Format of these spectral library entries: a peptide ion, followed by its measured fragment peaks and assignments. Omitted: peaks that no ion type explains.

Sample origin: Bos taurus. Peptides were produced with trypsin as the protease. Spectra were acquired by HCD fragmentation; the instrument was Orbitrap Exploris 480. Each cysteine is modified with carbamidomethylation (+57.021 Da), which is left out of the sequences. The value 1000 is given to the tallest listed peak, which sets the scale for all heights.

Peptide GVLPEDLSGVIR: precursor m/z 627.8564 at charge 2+
m/z 129.102 | I 215 | id a2
m/z 157.097 | I 178 | id b2
m/z 175.119 | I 89 | id y1
m/z 199.108 | I 161 | id int. PE-CO
m/z 227.103 | I 156 | id int. PE
m/z 270.181 | I 52 | id b3
m/z 288.203 | I 26 | id y2
m/z 342.129 | I 142 | id int. PED
m/z 444.292 | I 79 | id y4
m/z 455.213 | I 44 | id int. LPED
m/z 484.263 | I 55 | id y9-H2O++
m/z 493.269 | I 609 | id y9++
m/z 531.325 | I 195 | id y5
m/z 549.811 | I 34 | id y10++
m/z 644.409 | I 218 | id y6
m/z 759.436 | I 411 | id y7
m/z 870.470 | I 38 | id y8-H2O
m/z 888.479 | I 374 | id y8
m/z 968.508 | I 17 | id y9-NH3
m/z 985.531 | I 1000 | id y9
m/z 1098.613 | I 50 | id y10
ID confidence: almost certain, 99%

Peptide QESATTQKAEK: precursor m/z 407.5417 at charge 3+
m/z 129.102 | I 1000 | id y1-H2O
m/z 130.086 | I 482 | id y1-NH3
m/z 131.081 | I 514 | id int. SA-CO
m/z 147.113 | I 608 | id y1
m/z 159.076 | I 298 | id int. SA
m/z 173.092 | I 93 | id int. AT
m/z 230.113 | I 214 | id a2
m/z 240.098 | I 113 | id b2-H2O
m/z 241.082 | I 336 | id b2-NH3
m/z 258.144 | I 116 | id y2-H2O
m/z 328.114 | I 129 | id b3-NH3
m/z 347.192 | I 327 | id y3
m/z 352.700 | I 234 | id y6++
m/z 398.167 | I 213 | id b4-H2O
m/z 401.538 | I 279 | id precursor-H2O+++
m/z 403.224 | I 482 | id y7++
m/z 438.742 | I 196 | id y8++
m/z 457.276 | I 199 | id y4-H2O
m/z 473.253 | I 125 | id y9-H2O++
m/z 475.287 | I 302 | id y4
m/z 482.258 | I 274 | id y9++
m/z 537.775 | I 94 | id y10-H2O++
m/z 585.335 | I 112 | id y5-H2O
m/z 586.318 | I 208 | id y5-NH3
m/z 603.346 | I 223 | id y5
m/z 704.394 | I 388 | id y6
m/z 805.441 | I 361 | id y7
ID confidence: almost certain, 99%

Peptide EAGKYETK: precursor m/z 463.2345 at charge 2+
m/z 129.102 | I 1000 | id y1-H2O
m/z 130.086 | I 292 | id y1-NH3
m/z 136.076 | I 125 | id immonium Y
m/z 147.113 | I 369 | id y1
m/z 173.092 | I 237 | id a2
m/z 183.076 | I 120 | id b2-H2O
m/z 230.150 | I 83 | id y2-H2O
m/z 248.160 | I 317 | id y2
m/z 398.713 | I 107 | id y7++
m/z 454.229 | I 432 | id precursor-H2O++
m/z 531.256 | I 155 | id b5-H2O
m/z 540.266 | I 241 | id y4
m/z 660.298 | I 133 | id b6-H2O
m/z 725.383 | I 207 | id y6
ID confidence: almost certain, 99%